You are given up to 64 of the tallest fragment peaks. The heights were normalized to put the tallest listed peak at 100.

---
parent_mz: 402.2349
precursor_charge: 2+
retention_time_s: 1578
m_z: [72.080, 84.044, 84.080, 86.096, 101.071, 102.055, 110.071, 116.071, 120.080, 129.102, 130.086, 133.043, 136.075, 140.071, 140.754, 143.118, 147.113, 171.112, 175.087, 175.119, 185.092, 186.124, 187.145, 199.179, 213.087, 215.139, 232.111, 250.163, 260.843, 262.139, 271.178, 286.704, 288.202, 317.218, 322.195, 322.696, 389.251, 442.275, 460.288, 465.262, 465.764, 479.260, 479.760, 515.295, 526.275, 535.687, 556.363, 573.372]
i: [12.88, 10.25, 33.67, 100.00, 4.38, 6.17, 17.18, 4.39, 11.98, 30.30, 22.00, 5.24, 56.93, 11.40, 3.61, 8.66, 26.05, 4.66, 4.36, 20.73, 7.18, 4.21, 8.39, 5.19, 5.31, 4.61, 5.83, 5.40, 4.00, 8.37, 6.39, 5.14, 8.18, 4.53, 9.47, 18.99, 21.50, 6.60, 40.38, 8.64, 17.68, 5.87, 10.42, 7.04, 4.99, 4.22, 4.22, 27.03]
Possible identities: {"ETLATLR": 0.70, "ETIATLR": 0.25}
These differ only by I and L, which have the same mass.
Annotation for the leading candidate: 84.044 (immonium E-H2O); 86.096 (immonium L/I); 102.055 (a1); 175.119 (y1); 213.087 (b2-H2O); 271.178 (y2-NH3); 288.202 (y2); 389.251 (y3); 442.275 (y4-H2O); 460.288 (y4); 573.372 (y5)

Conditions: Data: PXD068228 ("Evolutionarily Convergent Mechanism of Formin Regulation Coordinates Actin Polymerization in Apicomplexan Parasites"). The analysed material came from Toxoplasma gondii ME49. Proteins were cut into peptides with trypsin. Source instrument: Orbitrap Eclipse.